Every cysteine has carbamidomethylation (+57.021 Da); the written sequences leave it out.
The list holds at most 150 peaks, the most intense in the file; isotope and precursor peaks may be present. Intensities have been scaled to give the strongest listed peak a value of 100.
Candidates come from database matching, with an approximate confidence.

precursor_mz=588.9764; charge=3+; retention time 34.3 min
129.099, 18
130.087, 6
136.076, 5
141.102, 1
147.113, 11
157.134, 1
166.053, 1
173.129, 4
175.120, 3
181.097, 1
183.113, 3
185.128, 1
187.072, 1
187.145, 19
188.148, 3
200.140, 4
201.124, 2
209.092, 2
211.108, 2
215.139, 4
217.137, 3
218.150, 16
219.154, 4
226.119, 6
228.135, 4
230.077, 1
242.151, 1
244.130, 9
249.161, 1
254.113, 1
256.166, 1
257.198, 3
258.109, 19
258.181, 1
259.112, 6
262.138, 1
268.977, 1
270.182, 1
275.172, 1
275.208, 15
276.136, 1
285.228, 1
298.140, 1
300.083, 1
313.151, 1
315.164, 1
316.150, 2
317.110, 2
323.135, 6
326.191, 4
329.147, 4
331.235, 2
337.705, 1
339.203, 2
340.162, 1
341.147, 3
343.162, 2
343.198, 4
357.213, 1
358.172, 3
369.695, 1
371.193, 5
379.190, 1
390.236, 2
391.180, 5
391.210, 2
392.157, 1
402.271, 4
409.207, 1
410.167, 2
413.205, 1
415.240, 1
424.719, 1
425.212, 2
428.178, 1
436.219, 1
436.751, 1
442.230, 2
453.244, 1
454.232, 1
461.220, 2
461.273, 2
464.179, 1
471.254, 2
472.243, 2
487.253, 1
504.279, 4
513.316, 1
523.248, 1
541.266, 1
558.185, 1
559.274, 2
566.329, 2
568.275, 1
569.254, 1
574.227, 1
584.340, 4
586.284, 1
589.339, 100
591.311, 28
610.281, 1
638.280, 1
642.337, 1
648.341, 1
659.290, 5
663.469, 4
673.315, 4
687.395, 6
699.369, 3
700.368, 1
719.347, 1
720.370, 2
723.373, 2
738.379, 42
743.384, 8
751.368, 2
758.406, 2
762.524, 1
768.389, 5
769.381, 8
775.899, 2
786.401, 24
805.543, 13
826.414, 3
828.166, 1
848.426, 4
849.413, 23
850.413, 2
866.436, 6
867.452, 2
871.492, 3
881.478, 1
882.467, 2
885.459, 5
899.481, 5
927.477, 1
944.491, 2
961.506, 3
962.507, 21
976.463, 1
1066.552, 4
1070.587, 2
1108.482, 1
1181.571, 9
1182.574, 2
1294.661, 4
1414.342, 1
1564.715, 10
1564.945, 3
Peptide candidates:
#1 LNDKIDSLQFSNDKK - secure, 99%
Modified residues: none
Calculated monoisotopic mass: 1763.9054 Da
Error: +1.1 ppm
Explained intensity: 42%
Observed mass: 1763.907 Da
Fragment annotation:
mz,ion
147.113,y1
275.208,y2
390.236,y3
504.279,y4
591.311,y5
738.379,y6
369.695,y6++
866.436,y7
1066.552,y9
1181.571,y10
1294.661,y11
826.414,y14++
228.135,b2
343.162,b3
471.254,b4
584.340,b5
699.369,b6
786.401,b7
899.481,b8
130.087,y1-NH3
257.198,y2-H2O
258.181,y2-NH3
487.253,y4-NH3
244.130,y4-NH3++
720.370,y6-H2O
848.426,y7-H2O
849.413,y7-NH3
424.719,y7-H2O++
425.212,y7-NH3++
961.506,y8-H2O
211.108,b2-NH3
453.244,b4-H2O
454.232,b4-NH3
566.329,b5-H2O
768.389,b7-H2O
769.381,b7-NH3
881.478,b8-H2O
882.467,b8-NH3
200.140,a2
315.164,a3
758.406,a7
871.492,a8
173.129,int(SL-CO)
183.113,int(SL-H2O)
201.124,int(SL)
230.077,int(ND)
242.151,int(LQ)
276.136,int(QF)
298.140,int(IDS-H2O)
316.150,int(IDS)
317.110,int(SND)
357.213,int(DKI)
358.172,int(NDK)
464.179,int(FSND)
472.243,int(DKID)
700.368,b6 isotope
850.413,y7-NH3 isotope
1182.574,y10 isotope

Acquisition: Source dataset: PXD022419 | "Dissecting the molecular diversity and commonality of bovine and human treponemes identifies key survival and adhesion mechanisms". Conditions of this sample: organism: Treponema phagedenis; material: cell pellet. The proteins were cleaved with trypsin. Mass spectrometer: Q Exactive.